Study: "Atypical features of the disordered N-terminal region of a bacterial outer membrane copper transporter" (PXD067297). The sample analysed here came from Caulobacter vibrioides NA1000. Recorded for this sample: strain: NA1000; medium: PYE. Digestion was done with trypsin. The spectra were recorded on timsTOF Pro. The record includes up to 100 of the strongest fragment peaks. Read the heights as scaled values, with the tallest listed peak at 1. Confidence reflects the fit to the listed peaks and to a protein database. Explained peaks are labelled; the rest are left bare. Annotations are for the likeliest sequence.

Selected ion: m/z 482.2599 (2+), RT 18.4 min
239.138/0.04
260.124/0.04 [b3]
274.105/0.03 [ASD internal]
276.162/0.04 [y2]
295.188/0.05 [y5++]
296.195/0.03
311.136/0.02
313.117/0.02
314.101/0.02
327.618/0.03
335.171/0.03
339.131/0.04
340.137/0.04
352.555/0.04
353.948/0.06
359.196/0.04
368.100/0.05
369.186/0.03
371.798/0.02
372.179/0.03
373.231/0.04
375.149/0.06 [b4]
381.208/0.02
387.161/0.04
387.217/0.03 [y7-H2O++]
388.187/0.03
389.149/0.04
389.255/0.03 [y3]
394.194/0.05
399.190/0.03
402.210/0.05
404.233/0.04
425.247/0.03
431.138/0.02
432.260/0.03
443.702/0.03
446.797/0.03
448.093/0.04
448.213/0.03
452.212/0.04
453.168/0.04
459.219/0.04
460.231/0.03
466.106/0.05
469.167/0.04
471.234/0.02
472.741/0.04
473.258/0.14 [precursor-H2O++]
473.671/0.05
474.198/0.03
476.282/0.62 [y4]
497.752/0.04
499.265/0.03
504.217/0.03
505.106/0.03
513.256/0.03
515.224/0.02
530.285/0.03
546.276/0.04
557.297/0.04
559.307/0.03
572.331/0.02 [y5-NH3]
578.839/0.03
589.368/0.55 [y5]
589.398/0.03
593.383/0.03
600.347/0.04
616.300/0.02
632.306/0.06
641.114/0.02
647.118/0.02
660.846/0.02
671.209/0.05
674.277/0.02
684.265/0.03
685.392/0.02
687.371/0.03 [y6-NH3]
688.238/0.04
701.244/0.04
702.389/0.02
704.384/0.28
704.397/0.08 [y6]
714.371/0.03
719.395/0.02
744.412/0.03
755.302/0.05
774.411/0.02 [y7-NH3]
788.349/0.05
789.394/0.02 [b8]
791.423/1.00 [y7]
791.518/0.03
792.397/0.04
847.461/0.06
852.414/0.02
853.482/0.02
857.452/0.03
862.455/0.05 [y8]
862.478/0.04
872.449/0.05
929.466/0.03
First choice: TASDISLTR (0.99)
Modified residues: none
Calculated monoisotopic mass: 962.5033 Da
Mass error: +2.0 ppm
Intensity explained: 48%
Cleavages seen: 8 of 8
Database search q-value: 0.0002
Residues whose order the peaks leave open: none